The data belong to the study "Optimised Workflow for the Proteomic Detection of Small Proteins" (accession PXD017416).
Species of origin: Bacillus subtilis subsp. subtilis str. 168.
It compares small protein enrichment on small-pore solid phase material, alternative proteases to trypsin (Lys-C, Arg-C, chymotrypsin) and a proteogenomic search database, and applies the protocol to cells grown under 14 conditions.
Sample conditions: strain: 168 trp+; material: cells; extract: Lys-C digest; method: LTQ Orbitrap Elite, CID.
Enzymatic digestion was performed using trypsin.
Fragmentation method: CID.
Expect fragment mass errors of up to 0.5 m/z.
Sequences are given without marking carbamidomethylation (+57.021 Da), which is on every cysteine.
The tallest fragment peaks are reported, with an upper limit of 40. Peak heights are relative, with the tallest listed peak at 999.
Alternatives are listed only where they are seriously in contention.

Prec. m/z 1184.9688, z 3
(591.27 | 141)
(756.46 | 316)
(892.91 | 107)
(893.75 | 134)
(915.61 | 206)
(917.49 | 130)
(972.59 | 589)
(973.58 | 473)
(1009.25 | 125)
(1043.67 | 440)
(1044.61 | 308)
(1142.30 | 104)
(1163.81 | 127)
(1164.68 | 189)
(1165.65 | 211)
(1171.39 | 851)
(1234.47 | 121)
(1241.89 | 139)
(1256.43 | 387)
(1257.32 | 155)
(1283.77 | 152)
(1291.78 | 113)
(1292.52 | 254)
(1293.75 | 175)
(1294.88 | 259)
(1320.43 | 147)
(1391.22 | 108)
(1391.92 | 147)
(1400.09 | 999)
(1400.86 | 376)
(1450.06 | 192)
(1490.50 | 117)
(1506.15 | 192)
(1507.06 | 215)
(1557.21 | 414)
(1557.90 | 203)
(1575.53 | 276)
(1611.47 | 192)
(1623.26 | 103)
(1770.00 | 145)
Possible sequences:
1. [Carbamyl]-ALTITNVPGSTLSREADYTLLLHAGPEIAVASTK | less likely
Explained peaks:
m/z 915.61: y9
m/z 972.59: y10
m/z 1043.67: y11
m/z 1293.75: y13
m/z 892.91: y17^2+
m/z 1171.39: y22^2+
m/z 1506.15: y29^2+
m/z 756.46: b7
m/z 1770.00: b17
m/z 1044.61: y11 13C